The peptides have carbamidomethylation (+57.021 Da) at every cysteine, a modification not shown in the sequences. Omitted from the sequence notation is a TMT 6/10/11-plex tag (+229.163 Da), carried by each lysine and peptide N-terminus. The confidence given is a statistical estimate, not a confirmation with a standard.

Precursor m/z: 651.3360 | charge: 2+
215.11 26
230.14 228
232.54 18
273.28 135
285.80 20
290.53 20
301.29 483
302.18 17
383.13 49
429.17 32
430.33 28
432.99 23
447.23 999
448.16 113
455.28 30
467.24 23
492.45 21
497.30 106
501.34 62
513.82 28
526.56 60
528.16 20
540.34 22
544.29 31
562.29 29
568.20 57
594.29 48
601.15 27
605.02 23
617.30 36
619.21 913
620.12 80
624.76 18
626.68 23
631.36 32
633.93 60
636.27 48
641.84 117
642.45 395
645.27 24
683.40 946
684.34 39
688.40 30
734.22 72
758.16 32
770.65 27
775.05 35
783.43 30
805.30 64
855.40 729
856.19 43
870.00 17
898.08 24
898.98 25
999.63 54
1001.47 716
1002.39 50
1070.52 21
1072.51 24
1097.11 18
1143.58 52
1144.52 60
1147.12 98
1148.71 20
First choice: APVADGN(+0.98)GSAGR 0.99
Mods: deamidation on N7; Formula: C50[13C]4H89N16[15N]O20; Theoretical neutral mass: 1300.6574 Da; Error: +0.0 ppm; Share of listed intensity explained: 79%; Backbone bonds with an ion: 7 of 11; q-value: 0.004; Source protein: Protein DOP1B (Dop1b, Q3UHQ6); Residues: 2125-2136; Protein's organism: Mus musculus; Observed mass: 1300.657 Da
Peak assignments:
215.11 26 y2-NH3
230.14 228 n/a
232.54 18 n/a
273.28 135 a1
285.80 20 n/a
290.53 20 n/a
301.29 483 b1
302.18 17 n/a
383.13 49 n/a
429.17 32 y5-H2O
430.33 28 n/a
432.99 23 n/a
447.23 999 y5
448.16 113 y5 M+1
455.28 30 n/a
467.24 23 n/a
492.45 21 n/a
497.30 106 b3
501.34 62 y11(2+)
513.82 28 n/a
526.56 60 n/a
528.16 20 n/a
540.34 22 a4
544.29 31 y6-H2O
562.29 29 y6
568.20 57 b4
594.29 48 n/a
601.15 27 y7-H2O
605.02 23 n/a
617.30 36 n/a
619.21 913 y7
620.12 80 y7 M+1
624.76 18 n/a
626.68 23 n/a
631.36 32 n/a
633.93 60 n/a
636.27 48 n/a
641.84 117 n/a
642.45 395 p-H2O(2+)
645.27 24 n/a
683.40 946 b5
684.34 39 b5 M+1
688.40 30 n/a
734.22 72 y8
758.16 32 n/a
770.65 27 n/a
775.05 35 n/a
783.43 30 n/a
805.30 64 y9
855.40 729 b7
856.19 43 n/a
870.00 17 n/a
898.08 24 n/a
898.98 25 n/a
999.63 54 n/a
1001.47 716 y11
1002.39 50 y11 M+1
1070.52 21 b10
1072.51 24 n/a
1097.11 18 n/a
1143.58 52 n/a
1144.52 60 n/a
1147.12 98 n/a
1148.71 20 n/a

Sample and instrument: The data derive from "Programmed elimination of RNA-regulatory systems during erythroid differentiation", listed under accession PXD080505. Species in the dataset: Homo sapiens and Mus musculus. Proteins were digested with trypsin. The fragmentation method was CID. MS2 resolution: low (0.5 m/z tolerance).